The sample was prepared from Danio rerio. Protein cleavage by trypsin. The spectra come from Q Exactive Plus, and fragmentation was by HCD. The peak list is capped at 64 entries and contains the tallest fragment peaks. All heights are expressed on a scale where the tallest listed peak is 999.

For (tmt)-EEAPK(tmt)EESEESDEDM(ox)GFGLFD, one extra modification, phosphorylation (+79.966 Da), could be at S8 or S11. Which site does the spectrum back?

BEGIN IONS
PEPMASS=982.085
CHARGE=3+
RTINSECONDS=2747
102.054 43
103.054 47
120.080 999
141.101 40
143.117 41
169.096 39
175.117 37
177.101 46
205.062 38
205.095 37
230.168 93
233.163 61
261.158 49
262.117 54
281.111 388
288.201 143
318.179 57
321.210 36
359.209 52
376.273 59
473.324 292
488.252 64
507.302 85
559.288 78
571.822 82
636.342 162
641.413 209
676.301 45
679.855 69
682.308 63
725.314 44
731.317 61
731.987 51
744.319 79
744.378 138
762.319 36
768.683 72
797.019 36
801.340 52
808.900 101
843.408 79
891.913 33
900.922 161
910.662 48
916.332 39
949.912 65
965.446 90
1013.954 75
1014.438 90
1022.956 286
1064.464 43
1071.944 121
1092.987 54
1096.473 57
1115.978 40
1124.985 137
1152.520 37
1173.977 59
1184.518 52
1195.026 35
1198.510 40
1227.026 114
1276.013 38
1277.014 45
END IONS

So it is S11: (tmt)-EEAPK(tmt)EESEES(ph)DEDM(ox)GFGLFD. Compatible with b8(2+) at 679.855, b9(2+) at 744.378 and b10(2+) at 808.900: S11. Not compatible: S8.

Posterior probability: 99%
Peak assignments: E immonium at 102.054; F immonium at 120.080; internal AP-CO at 141.101; internal AP at 169.096; internal GF-CO at 177.101; internal M(ox)G at 205.062; internal GF at 205.095; tag ion at 230.168; internal LF-CO at 233.163; internal LF at 261.158; internal GFG at 262.117; y2 at 281.111; internal FGL at 318.179; b1 at 359.209; b2 at 488.252; b5(2+) at 507.302; b3 at 559.288; b6(2+) at 571.822; b7(2+) at 636.342; b8(2+) at 679.855; b9(2+) at 744.378; b10(2+) at 808.900; b11-H3PO4(2+) at 843.408; b12-H3PO4(2+) at 900.922; b12(2+) at 949.912; b13-H3PO4(2+) at 965.446; b13(2+) at 1014.438; b14-H3PO4(2+) at 1022.956; b14(2+) at 1071.944; b15-H3PO4(2+) at 1096.473; b16-H3PO4(2+) at 1124.985; b16(2+) at 1173.977; b17-H3PO4(2+) at 1198.510; b18-H3PO4(2+) at 1227.026; b18(2+) at 1276.013